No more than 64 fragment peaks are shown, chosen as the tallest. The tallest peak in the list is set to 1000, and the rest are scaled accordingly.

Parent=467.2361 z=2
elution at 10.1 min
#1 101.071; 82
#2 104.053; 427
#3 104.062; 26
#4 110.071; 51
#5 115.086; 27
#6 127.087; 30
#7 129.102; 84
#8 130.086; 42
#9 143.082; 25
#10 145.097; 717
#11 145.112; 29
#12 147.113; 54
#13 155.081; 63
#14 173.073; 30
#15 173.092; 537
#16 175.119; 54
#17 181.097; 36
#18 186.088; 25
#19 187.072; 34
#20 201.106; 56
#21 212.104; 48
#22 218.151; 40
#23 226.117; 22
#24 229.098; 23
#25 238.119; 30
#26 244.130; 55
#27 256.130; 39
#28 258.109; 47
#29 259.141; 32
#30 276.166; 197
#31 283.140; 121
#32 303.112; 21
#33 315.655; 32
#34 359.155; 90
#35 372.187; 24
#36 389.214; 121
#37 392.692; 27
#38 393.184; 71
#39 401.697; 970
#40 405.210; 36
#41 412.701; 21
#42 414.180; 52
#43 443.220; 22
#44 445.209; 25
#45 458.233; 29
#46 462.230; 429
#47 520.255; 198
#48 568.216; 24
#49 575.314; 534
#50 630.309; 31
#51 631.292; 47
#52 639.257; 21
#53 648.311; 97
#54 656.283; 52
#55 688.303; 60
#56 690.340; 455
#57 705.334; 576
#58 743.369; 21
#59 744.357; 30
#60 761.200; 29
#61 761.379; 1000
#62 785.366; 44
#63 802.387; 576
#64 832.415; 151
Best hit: TAADLGETR [almost certain]
Modified residues: none
Intensity explained: 51%
From protein: indole-3-glycerol-phosphate synthase (Amuc_0552, B2UP20)
Organism: Akkermansia muciniphila
Measured neutral mass: 932.458 Da
Explained peaks:
#1 101.071; 82 (unknown)
#2 104.053; 427 (unknown)
#3 104.062; 26 (unknown)
#4 110.071; 51 (unknown)
#5 115.086; 27 (int(AA-CO))
#6 127.087; 30 (unknown)
#7 129.102; 84 (unknown)
#8 130.086; 42 (unknown)
#9 143.082; 25 (int(AA))
#10 145.097; 717 (a2)
#11 145.112; 29 (unknown)
#12 147.113; 54 (unknown)
#13 155.081; 63 (b2-H2O)
#14 173.073; 30 (unknown)
#15 173.092; 537 (b2)
#16 175.119; 54 (y1)
#17 181.097; 36 (unknown)
#18 186.088; 25 (unknown)
#19 187.072; 34 (int(AD))
#20 201.106; 56 (unknown)
#21 212.104; 48 (unknown)
#22 218.151; 40 (unknown)
#23 226.117; 22 (b3-H2O)
#24 229.098; 23 (unknown)
#25 238.119; 30 (unknown)
#26 244.130; 55 (b3)
#27 256.130; 39 (unknown)
#28 258.109; 47 (int(AAD))
#29 259.141; 32 (y2-NH3)
#30 276.166; 197 (y2)
#31 283.140; 121 (unknown)
#32 303.112; 21 (unknown)
#33 315.655; 32 (unknown)
#34 359.155; 90 (b4)
#35 372.187; 24 (y7-H2O++)
#36 389.214; 121 (unknown)
#37 392.692; 27 (unknown)
#38 393.184; 71 (unknown)
#39 401.697; 970 (unknown)
#40 405.210; 36 (y3)
#41 412.701; 21 (unknown)
#42 414.180; 52 (unknown)
#43 443.220; 22 (unknown)
#44 445.209; 25 (unknown)
#45 458.233; 29 (precursor-H2O++)
#46 462.230; 429 (y4)
#47 520.255; 198 (unknown)
#48 568.216; 24 (unknown)
#49 575.314; 534 (y5)
#50 630.309; 31 (unknown)
#51 631.292; 47 (unknown)
#52 639.257; 21 (unknown)
#53 648.311; 97 (unknown)
#54 656.283; 52 (unknown)
#55 688.303; 60 (unknown)
#56 690.340; 455 (y6)
#57 705.334; 576 (unknown)
#58 743.369; 21 (y7-H2O)
#59 744.357; 30 (y7-NH3)
#60 761.200; 29 (unknown)
#61 761.379; 1000 (y7)
#62 785.366; 44 (unknown)
#63 802.387; 576 (unknown)
#64 832.415; 151 (y8)
Likely also present: MPGQMGNAK/2 at m/z 467.22, with y1 147.113, y2 218.151, b2 229.098, y4 389.214, b4 414.180, y5 520.255, y6 648.311, y7 705.334, y8 802.387

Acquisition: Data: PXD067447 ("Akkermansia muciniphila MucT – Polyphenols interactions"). Source organism: Akkermansia muciniphila ATCC BAA-835. Conditions of this sample: strain: MucT (ATCC BAA-835); material: cells; medium: basal medium; treatment: vehicle control; time: 21 h. Proteins were digested with trypsin. Precursors were fragmented using HCD; instrument: Orbitrap Exploris 480.